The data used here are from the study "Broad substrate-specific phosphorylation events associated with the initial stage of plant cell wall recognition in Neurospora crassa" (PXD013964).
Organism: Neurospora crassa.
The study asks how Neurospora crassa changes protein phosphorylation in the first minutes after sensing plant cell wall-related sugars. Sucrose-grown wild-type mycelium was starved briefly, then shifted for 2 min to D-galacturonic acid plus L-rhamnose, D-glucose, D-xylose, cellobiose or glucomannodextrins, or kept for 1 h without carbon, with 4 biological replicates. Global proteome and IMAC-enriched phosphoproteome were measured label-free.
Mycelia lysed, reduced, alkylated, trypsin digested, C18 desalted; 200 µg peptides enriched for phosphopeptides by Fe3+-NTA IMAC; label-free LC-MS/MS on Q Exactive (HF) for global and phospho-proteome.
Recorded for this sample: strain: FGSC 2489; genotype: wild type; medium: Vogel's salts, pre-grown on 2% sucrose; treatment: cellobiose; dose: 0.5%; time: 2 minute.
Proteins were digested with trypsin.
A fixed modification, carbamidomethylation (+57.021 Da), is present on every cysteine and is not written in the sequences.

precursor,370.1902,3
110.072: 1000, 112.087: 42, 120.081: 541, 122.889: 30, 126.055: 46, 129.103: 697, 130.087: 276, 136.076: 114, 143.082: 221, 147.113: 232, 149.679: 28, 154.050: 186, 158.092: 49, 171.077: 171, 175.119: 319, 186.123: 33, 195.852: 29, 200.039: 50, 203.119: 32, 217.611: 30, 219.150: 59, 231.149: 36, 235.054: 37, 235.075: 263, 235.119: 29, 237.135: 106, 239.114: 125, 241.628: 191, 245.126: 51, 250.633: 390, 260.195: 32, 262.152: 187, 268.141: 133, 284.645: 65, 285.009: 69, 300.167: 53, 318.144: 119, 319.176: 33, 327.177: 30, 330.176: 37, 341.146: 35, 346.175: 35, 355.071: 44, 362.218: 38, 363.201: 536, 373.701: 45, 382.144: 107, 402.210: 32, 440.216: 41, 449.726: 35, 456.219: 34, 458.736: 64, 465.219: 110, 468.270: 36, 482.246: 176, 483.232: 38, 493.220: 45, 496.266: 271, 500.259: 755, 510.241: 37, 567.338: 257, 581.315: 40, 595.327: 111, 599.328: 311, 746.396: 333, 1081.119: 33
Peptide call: KSM[Oxidation]FVHTSR (confidence 99%)
Mods: oxidation on M3 | Formula: C47H77N15O14S | Monoisotopic mass: 1107.5495 Da | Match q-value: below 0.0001 | Protein match: Large ribosomal subunit protein uL3 (rpl-3, P59671) | Precursor neutral mass: 1107.549 Da | Residues the ladder does not order: K1-M3
Annotated peaks:
110.072  imm. H
500.259  y4
120.081  imm. F
363.201  y3
250.633  y4++
746.396  y6
175.119  y1
599.328  y5
235.075  int(SM[Oxidation])
241.628  y4-H2O++
262.152  y2
482.246  y4-H2O
239.114  int(HT)
382.144  int(SM[Oxidation]F)
237.135  int(VH)
300.167  y5++
245.126  y2-NH3
158.092  y1-NH3
373.701  y6++
112.087  imm. R-NH3
581.315  y5-H2O
483.232  y4-NH3
510.241  b4
346.175  y3-NH3